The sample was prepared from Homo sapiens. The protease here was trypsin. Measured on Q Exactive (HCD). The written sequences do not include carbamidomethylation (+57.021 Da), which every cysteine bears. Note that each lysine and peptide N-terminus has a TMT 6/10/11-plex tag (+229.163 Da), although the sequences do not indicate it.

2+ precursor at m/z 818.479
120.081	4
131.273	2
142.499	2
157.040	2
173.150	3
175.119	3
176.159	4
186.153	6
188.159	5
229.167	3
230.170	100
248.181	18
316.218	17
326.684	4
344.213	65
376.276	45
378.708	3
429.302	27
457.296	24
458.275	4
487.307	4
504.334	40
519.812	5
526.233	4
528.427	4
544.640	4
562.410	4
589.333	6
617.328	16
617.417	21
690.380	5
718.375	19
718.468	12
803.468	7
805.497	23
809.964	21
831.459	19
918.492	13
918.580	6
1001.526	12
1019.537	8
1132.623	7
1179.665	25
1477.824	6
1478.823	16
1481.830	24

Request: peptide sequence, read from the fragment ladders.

For the precursor at m/z 818.479 in charge state 2+, the neutral mass is 1634.943 Da.

y ions, from the C-terminus, starting at water plus a proton (19.018):
y1 376.276: +357.258 = K(+229.16)
y2 504.334: +128.058 = Q
y3 617.417: +113.083 = L/I
y4 718.468: +101.051 = T
y5 805.497: +87.029 = S
y6 918.580: +113.083 = L/I
y8 1179.665: +261.085 = a gap, perhaps C(+57.02) + T, or M(+15.99) + N
Beyond the last y ion, up to the whole peptide (MH+): 456.29 = a gap, perhaps A + R, or L/I + N, or Q + V, after taking off the terminal +229.16

b ions: N-terminus first, starting mass one proton (1.007):
b1 344.213: +343.206 = N with the terminal +229.16
b2 457.296: +113.083 = L/I
b3 617.328: +160.032 = C(+57.02)
b4 718.375: +101.047 = T
b5 831.459: +113.084 = L/I
b6 918.492: +87.033 = S
b7 1019.537: +101.045 = T
b8 1132.623: +113.086 = L/I
What remains between the final b ion and the whole peptide (MH+, less water)? 485.32 = a gap, perhaps K(+229.16) + Q

So the match is NICTLSTIQK, and its mass works out to 1634.943 Da. These steps cannot tell L from I.

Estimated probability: 0.99
Fragment ions:
- 376.276: y(1)
- 504.334: y(2)
- 617.417: y(3)
- 718.468: y(4)
- 805.497: y(5)
- 918.580: y(6)
- 1179.665: y(8)
- 344.213: b(1)
- 457.296: b(2)
- 617.328: b(3)
- 718.375: b(4)
- 831.459: b(5)
- 918.492: b(6)
- 1019.537: b(7)
- 1132.623: b(8)
- 487.307: y(2)-NH3
- 1001.526: b(7)-H2O
- 316.218: a(1)
- 429.302: a(2)
- 589.333: a(3)
- 690.380: a(4)
- 803.468: a(5)
- 809.964: prec-NH3(2+)
- 230.170: cleaved tag